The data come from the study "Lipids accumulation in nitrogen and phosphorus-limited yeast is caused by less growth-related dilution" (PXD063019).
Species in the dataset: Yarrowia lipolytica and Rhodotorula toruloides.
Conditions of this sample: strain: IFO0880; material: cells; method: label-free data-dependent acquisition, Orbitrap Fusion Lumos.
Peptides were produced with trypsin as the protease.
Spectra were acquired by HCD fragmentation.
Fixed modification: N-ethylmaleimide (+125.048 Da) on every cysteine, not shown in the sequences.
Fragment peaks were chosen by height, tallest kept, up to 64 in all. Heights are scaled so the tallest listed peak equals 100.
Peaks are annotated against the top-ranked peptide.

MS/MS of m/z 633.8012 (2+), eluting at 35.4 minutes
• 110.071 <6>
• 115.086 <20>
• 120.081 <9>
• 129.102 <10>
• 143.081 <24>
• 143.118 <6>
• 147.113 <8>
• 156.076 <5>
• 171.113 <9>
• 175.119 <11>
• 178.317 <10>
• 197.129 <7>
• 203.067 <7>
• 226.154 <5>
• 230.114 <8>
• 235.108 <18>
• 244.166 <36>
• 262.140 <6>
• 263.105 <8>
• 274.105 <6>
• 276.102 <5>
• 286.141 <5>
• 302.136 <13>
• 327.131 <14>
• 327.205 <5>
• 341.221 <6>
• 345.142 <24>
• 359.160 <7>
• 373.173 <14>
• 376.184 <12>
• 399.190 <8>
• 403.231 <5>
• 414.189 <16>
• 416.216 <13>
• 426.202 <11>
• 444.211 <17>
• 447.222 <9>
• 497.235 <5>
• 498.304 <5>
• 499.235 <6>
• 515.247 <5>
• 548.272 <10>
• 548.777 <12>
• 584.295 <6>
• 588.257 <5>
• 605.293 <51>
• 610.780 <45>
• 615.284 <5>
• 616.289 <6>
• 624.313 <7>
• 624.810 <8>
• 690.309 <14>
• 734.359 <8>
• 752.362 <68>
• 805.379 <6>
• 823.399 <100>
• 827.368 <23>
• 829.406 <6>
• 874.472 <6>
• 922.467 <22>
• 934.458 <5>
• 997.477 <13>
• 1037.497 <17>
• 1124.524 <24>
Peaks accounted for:
147.113  y1 +K
262.140  y2 +D
376.184  y3 +N
447.222  y4 +A
548.272  y5 +T
605.293  y6 +G
752.362  y7 +F
823.399  y8 +A
922.467  y9 +V
1037.497  y10 +D
1124.524  y11 +S
143.081  b2 +AA
230.114  b3 +S
345.142  b4 +D
444.211  b5 +V
515.247  b6 +A
129.102  y1-H2O
359.160  y3-NH3
588.257  y6-NH3
734.359  y7-H2O
805.379  y8-H2O
327.131  b4-H2O
426.202  b5-H2O
497.235  b6-H2O
115.086  a2
416.216  a5
143.118  internal VA-CO
171.113  internal VA
203.067  internal SD
274.105  internal ASD
286.141  internal DVA
302.136  internal SDV
373.173  internal ASDV
120.081  F immonium
Sequences that fit:
- AASDVAFGTANDK (very strong)
Theoretical neutral mass: 1265.5888 Da
Mass error: -0.7 ppm
Explained intensity: 64%
Bond coverage: 11 of 12
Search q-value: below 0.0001
Measured neutral mass: 1265.588 Da
Peptide ends: one end was not made by the enzyme